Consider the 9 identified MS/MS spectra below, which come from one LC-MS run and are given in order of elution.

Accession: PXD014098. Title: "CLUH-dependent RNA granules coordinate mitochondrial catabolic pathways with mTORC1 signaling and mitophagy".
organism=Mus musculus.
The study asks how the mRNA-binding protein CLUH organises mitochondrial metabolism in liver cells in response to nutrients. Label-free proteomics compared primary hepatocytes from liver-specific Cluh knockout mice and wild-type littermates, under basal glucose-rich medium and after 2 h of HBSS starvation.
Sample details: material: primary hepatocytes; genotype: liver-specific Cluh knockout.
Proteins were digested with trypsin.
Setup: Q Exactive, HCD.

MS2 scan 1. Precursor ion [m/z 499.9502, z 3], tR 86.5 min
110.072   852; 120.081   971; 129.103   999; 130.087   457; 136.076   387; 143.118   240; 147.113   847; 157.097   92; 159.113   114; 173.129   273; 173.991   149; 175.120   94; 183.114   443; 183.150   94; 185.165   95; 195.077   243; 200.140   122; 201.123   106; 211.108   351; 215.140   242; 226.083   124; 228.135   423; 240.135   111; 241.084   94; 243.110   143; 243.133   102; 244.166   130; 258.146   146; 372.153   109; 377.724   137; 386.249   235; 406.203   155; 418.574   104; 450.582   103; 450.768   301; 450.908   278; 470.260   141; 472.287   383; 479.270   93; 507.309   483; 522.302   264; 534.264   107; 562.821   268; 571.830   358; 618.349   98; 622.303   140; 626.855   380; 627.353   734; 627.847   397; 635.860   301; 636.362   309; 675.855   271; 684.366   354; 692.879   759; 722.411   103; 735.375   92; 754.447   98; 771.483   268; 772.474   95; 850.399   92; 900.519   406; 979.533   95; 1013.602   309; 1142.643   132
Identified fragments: {"y1": 147.113, "y6": 771.483, "y6^2+": 386.249, "y7": 900.519, "y7^2+": 450.768, "y8": 1013.602, "y8^2+": 507.309, "y9": 1142.643, "y9^2+": 571.830, "y10^2+": 635.860, "y11^2+": 692.879, "b2": 228.135, "y1-H2O": 129.103, "y1-NH3": 130.087, "y2-NH3": 258.146, "y6-NH3": 754.447, "y9-H2O^2+": 562.821, "y10-H2O^2+": 626.855, "y10-NH3^2+": 627.353, "y11-NH3^2+": 684.366, "b2-NH3": 211.108, "a2": 200.140, "internal EL-CO": 215.140, "internal NQ": 243.110, "internal EL": 243.133, "internal NQE": 372.153, "internal LENL": 470.260, "y10^2+ iso1": 636.362}
Leading candidate: LNQELENLRIQK (prob. 99%)
Chemical formula: C64H112N20O21 | Backbone bonds with an ion: 7 of 11

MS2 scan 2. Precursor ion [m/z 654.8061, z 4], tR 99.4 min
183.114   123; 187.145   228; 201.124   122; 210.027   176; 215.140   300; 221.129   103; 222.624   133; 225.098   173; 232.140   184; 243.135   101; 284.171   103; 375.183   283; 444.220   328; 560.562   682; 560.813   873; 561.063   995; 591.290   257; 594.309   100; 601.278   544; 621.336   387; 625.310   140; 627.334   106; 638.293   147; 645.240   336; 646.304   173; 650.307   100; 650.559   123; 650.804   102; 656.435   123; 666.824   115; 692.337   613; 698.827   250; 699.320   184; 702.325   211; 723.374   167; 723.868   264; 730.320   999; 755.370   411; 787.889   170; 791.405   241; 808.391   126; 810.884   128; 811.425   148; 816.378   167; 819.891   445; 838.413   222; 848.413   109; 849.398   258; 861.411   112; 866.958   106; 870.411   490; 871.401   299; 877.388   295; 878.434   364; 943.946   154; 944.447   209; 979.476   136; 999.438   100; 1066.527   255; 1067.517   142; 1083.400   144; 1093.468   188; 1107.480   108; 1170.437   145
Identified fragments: {"y2": 284.171, "y4": 594.309, "y9^2+": 625.310, "y10^2+": 698.827, "y11^2+": 755.370, "y12^2+": 819.891, "y13^2+": 870.411, "y14^2+": 943.946, "b3": 375.183, "b5": 601.278, "b6": 730.320, "b7": 877.388, "b9": 1107.480, "y10-CH4SO^2+": 666.824, "y11-CH4SO^2+": 723.374, "y12-CH4SO^2+": 787.889, "y12-H2O^2+": 810.884, "y13-CH4SO^2+": 838.413, "y13-H2O^2+": 861.411, "a6": 702.325, "a7": 849.398, "precursor-H2O^4+": 650.307, "precursor-H2O^4+ iso1": 650.559, "precursor-H2O^4+ iso2": 650.804, "y14^2+ iso1": 944.447}
Leading candidate: RMSPEEFTEIM(+15.99)NQREQFYHK (prob. 99%)
Chemical formula: C113H170N32O36S2 | Backbone bonds with an ion: 10 of 19

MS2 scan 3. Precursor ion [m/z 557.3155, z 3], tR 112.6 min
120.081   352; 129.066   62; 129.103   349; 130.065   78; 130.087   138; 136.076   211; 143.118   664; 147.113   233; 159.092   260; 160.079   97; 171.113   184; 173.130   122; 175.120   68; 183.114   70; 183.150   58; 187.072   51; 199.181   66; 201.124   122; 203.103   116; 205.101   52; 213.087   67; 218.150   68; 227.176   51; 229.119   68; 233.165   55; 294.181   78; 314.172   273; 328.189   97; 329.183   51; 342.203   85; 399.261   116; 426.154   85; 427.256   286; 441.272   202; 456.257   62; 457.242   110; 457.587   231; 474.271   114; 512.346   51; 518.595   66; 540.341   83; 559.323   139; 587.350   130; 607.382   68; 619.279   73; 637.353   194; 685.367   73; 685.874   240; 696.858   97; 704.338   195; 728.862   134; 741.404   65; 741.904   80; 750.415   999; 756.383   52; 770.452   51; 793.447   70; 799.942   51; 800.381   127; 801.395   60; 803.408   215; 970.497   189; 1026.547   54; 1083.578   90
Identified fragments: {"y1": 147.113, "y2": 218.150, "y4": 474.271, "y5": 587.350, "y5^2+": 294.181, "y14^2+": 750.415, "y15^2+": 799.942, "b2": 171.113, "b10": 970.497, "b11": 1083.578, "y1-H2O": 129.103, "y1-NH3": 130.087, "y2-NH3": 201.124, "y3-NH3": 329.183, "y4-H2O": 456.257, "y4-NH3": 457.242, "y6-NH3^2+": 342.203, "y14-H2O^2+": 741.404, "y14-NH3^2+": 741.904, "a2": 143.118}
Leading candidate: AVGVRLDSGDLLQQAK (prob. 90%)
Chemical formula: C71H124N22O24 | Backbone bonds with an ion: 7 of 15

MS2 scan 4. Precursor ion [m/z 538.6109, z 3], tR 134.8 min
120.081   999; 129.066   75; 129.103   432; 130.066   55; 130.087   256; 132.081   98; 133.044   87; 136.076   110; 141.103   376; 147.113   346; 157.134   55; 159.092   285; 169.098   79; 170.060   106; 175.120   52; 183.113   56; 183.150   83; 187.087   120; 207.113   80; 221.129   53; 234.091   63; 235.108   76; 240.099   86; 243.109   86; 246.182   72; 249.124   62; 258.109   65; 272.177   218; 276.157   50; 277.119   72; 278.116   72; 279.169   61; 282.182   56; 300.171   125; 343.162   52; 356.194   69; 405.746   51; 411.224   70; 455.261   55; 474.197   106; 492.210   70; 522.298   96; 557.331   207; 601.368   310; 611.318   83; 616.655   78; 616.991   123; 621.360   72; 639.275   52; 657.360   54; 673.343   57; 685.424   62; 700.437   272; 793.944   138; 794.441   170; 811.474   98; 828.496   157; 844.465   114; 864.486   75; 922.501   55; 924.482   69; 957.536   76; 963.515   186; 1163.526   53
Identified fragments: {"y1": 147.113, "y2": 246.182, "y5": 601.368, "y6": 700.437, "y7": 828.496, "y8": 957.536, "b2": 235.108, "y1-H2O": 129.103, "y1-NH3": 130.087, "y7-NH3": 811.474, "b5-H2O": 492.210, "b6-H2O": 639.275, "a2": 207.113, "internal NQL": 356.194, "internal VNQL": 455.261, "immonium F": 120.081}
Leading candidate: FSSSTFEQVNQLVK (prob. 99%)
Chemical formula: C72H112N18O24 | Backbone bonds with an ion: 7 of 13

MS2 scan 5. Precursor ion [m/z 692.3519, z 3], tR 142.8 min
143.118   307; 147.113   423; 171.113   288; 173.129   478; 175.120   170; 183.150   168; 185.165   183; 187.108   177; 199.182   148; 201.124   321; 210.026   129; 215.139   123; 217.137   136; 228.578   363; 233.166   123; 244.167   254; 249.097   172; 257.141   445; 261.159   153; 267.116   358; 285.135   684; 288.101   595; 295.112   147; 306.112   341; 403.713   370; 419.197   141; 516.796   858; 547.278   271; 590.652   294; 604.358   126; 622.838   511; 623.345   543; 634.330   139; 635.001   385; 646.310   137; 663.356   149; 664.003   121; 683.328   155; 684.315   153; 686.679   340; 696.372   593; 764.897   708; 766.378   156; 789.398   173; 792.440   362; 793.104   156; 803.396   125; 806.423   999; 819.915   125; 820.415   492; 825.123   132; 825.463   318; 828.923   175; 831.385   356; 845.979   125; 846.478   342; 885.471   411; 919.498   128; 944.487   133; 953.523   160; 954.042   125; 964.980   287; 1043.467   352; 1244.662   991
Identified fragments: {"y1": 147.113, "y3": 261.159, "y7": 806.423, "y7^2+": 403.713, "y8": 919.498, "y9^2+": 516.796, "y11": 1244.662, "y11^2+": 622.838, "y12^2+": 696.372, "y13^2+": 764.897, "y14^2+": 828.923, "y15^2+": 885.471, "y15^3+": 590.652, "y16^3+": 634.330, "b3": 306.112, "b4": 419.197, "b6": 684.315, "b7": 831.385, "b9": 1043.467, "b17^2+": 964.980, "y2-NH3": 187.108, "y7-NH3": 789.398, "y14-H2O^2+": 819.915, "y14-NH3^2+": 820.415, "b3-H2O": 288.101, "precursor-NH3^3+": 686.679, "internal HF-CO": 257.141, "internal HF": 285.135, "y11^2+ iso1": 623.345}
Leading candidate: SSMLQHFPDILPREYGGK (prob. 99%)
Chemical formula: C93H143N25O27S | Backbone bonds with an ion: 11 of 17

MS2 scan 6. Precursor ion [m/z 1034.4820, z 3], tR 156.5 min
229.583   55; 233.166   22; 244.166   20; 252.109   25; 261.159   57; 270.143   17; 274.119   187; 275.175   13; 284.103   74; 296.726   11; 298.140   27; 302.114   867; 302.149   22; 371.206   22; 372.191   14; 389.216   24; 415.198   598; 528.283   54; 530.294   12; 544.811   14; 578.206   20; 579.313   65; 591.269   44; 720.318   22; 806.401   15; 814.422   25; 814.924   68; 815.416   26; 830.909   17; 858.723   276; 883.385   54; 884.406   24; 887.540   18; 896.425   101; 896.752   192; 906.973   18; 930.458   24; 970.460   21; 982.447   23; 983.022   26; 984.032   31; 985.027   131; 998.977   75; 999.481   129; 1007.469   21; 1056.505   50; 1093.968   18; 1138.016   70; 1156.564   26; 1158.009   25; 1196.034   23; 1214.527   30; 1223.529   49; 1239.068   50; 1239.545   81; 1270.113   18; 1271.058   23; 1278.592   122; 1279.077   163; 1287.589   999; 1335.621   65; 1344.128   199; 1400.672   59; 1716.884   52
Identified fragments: {"y2": 261.159, "y3": 389.216, "y5": 591.269, "y6": 720.318, "y7": 883.385, "y8": 982.447, "y16^2+": 930.458, "y17^2+": 998.977, "y18^2+": 1056.505, "y19^2+": 1138.016, "y21^2+": 1239.068, "y22^2+": 1287.589, "y23^2+": 1344.128, "y23^3+": 896.425, "y24^2+": 1400.672, "b2": 302.114, "b3": 415.198, "b4": 528.283, "y3-H2O": 371.206, "y3-NH3": 372.191, "y22-H2O^2+": 1278.592, "y22-NH3^2+": 1279.077, "y23-NH3^2+": 1335.621, "b2-H2O": 284.103, "a2": 274.119, "y23^3+ iso1": 896.752, "y17^2+ iso1": 999.481}
Leading candidate: DWILPSDYDHAEAEARHLVYESDQNK (prob. 99%)
Chemical formula: C136H197N37O47 | Backbone bonds with an ion: 14 of 25

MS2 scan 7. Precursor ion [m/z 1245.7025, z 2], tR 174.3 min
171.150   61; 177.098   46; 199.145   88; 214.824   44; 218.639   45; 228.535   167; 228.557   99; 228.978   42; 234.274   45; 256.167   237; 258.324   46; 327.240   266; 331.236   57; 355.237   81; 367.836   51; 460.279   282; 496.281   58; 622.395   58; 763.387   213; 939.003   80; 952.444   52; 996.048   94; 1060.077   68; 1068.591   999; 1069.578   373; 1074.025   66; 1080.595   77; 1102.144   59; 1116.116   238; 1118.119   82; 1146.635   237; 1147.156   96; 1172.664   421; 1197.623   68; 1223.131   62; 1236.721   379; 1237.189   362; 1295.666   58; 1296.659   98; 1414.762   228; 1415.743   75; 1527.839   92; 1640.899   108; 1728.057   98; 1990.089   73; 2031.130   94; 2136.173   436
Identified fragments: {"y3": 331.236, "y4": 460.279, "y7": 763.387, "y14": 1527.839, "y15": 1640.899, "y20": 2136.173, "y20^2+": 1068.591, "y21^2+": 1118.119, "y22^2+": 1146.635, "b2": 199.145, "b3": 256.167, "b4": 355.237, "b7": 622.395, "b20": 2031.130, "b21^2+": 1080.595, "b22^2+": 1116.116, "b23^2+": 1172.664, "y12-H2O": 1295.666, "y12-NH3": 1296.659, "y20-NH3^2+": 1060.077, "a2": 171.150, "a4": 327.240, "precursor-NH3^2+": 1237.189, "internal PVALD": 496.281}
Leading candidate: VVGVPVALDLITSGRHISTDEALK (prob. 90%)
Chemical formula: C110H188N30O35 | Backbone bonds with an ion: 11 of 23

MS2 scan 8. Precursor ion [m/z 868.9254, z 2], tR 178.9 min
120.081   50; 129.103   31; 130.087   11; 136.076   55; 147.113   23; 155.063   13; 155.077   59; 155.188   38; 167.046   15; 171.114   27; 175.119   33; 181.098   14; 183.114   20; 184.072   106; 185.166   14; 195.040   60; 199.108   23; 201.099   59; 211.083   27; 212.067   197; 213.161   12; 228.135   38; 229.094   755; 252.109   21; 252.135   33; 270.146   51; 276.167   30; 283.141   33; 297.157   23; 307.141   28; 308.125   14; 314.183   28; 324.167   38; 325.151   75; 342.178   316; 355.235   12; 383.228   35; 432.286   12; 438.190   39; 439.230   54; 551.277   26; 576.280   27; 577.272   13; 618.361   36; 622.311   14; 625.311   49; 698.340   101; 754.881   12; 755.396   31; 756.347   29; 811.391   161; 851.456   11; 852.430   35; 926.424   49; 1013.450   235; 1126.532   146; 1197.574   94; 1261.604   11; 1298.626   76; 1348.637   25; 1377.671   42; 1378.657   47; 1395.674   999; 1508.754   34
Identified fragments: {"y1": 175.119, "y2": 276.167, "y4": 625.311, "y5": 811.391, "y6": 926.424, "y7": 1013.450, "y8": 1126.532, "y9": 1197.574, "y11": 1395.674, "y11^2+": 698.340, "y12": 1508.754, "y12^2+": 754.881, "b2": 229.094, "b3": 342.178, "b4": 439.230, "b11": 1298.626, "y11-H2O": 1377.671, "y11-NH3": 1378.657, "b2-H2O": 211.083, "b2-NH3": 212.067, "b3-H2O": 324.167, "b3-NH3": 325.151, "a2": 201.099, "a3": 314.183, "internal PT-CO": 171.114, "internal PT-H2O": 181.098, "internal PT": 199.108, "internal NL": 228.135, "internal PTA-H2O": 252.135, "internal PTA": 270.146, "internal LPTA": 383.228, "immonium Y": 136.076}
Leading candidate: NNLPTAISDWWYTR (prob. 99%)
Chemical formula: C80H113N21O23 | Backbone bonds with an ion: 12 of 13

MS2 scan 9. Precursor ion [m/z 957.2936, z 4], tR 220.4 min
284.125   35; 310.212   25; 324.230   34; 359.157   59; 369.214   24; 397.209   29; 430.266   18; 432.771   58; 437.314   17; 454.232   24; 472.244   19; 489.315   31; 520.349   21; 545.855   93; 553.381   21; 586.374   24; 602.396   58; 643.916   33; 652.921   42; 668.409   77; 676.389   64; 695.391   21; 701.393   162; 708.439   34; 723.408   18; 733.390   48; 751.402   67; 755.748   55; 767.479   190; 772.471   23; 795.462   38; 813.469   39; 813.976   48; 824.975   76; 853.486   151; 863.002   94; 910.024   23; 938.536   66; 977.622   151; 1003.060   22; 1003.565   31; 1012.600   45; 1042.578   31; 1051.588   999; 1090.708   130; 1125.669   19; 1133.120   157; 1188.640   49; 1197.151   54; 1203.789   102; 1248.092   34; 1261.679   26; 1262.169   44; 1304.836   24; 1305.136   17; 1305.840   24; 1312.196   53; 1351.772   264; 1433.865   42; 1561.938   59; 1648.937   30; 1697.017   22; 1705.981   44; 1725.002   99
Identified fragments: {"y4": 430.266, "y5": 586.374, "y10": 1012.600, "y11": 1125.669, "y13": 1351.772, "y13^2+": 676.389, "y16": 1648.937, "y16^2+": 824.975, "y17": 1705.981, "y17^2+": 853.486, "y18^2+": 910.024, "y19^2+": 938.536, "y20^2+": 1003.060, "y21^2+": 1051.588, "y21^3+": 701.393, "y22^2+": 1133.120, "y22^3+": 755.748, "y23^2+": 1197.151, "y24^2+": 1261.679, "y25^2+": 1312.196, "b5": 553.381, "b6": 668.409, "b7": 767.479, "b8^2+": 432.771, "b9": 977.622, "b9^2+": 489.315, "b10": 1090.708, "b10^2+": 545.855, "b11": 1203.789, "b11^2+": 602.396, "b12": 1304.836, "b12^2+": 652.921, "b13": 1433.865, "b14": 1561.938, "b15": 1725.002, "b15^2+": 863.002, "y21-H2O^2+": 1042.578, "b12-H2O^2+": 643.916, "b13-H2O^2+": 708.439, "b14-H2O^2+": 772.471, "internal PEG": 284.125, "internal VPI": 310.212, "internal PIL": 324.230, "internal TEQ": 359.157, "internal LGPT": 369.214, "internal PEGL": 397.209, "internal PILL": 437.314, "internal PEGLG": 454.232, "internal LTEQ": 472.244, "y20^2+ iso1": 1003.565, "b12 iso1": 1305.840}
Leading candidate: VARLLDVPILLTEQYPEGLGPTVPELGAQGIRPVSK (prob. 99%)
Chemical formula: C174H289N45O51 | Backbone bonds with an ion: 21 of 35